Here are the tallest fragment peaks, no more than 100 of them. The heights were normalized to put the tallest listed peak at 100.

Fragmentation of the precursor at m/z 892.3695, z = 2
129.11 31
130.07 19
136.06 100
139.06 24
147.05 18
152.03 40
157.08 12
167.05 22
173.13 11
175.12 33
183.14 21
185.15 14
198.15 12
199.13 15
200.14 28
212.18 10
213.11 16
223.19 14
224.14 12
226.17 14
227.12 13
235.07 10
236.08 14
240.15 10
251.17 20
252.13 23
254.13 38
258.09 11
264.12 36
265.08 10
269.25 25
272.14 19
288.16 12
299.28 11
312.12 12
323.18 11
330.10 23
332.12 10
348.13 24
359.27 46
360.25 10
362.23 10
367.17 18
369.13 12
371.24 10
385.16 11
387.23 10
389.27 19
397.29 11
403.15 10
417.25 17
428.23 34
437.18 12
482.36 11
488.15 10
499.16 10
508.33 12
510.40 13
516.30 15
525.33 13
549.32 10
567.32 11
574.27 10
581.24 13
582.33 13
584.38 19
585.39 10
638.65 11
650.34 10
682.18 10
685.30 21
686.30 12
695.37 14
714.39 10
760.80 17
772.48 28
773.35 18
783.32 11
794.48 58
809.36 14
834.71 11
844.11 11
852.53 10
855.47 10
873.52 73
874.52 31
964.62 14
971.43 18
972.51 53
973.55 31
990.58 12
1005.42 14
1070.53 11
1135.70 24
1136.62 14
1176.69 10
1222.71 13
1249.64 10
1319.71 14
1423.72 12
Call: AQS[+79.9663]PSYVTSTGVS[+79.9663]PSR, very strong
Mods: phosphorylation on S3 and phosphorylation on S13
Formula: C68H112N20O32P2
Calculated mass: 1782.7227 Da
Error: +1.0 ppm
Intensity explained: 40%
Organism: Mus musculus
Measured neutral mass: 1782.724 Da
Order taken from the database: A1-Q2, P4-Y6, T8-S9, G11-S13, P14-S15
Assignments: imm. Y 136.06 | y_1-H2O 157.08 | y_1 175.12 | b_2-NH3 183.14 | b_2 200.14 | b_3-H3PO4 269.25 | y_3 359.27 | y_3 iso1 360.25 | b_3 367.17 | y_4-H3PO4 428.23 | y_6-H3PO4 584.38 | y_6 682.18 | y_7-H3PO4 685.30 | b_6 714.39 | y_8-H3PO4 772.48 | y_8-H3PO4 iso1 773.35 | y_7 783.32 | y_9-H3PO4 873.52 | y_9-H3PO4 iso1 874.52 | y_9 971.43 | y_10-H3PO4 972.51 | y_10-H3PO4 iso1 973.55 | y_10 1070.53 | y_11-H3PO4 1135.70 | y_11-H3PO4 iso1 1136.62 | y_12-H3PO4 1222.71 | y_13-H3PO4 1319.71

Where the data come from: Organism of origin: Mus musculus. Instrument: Orbitrap Fusion Lumos. Expect fragment mass errors of up to 0.5 m/z.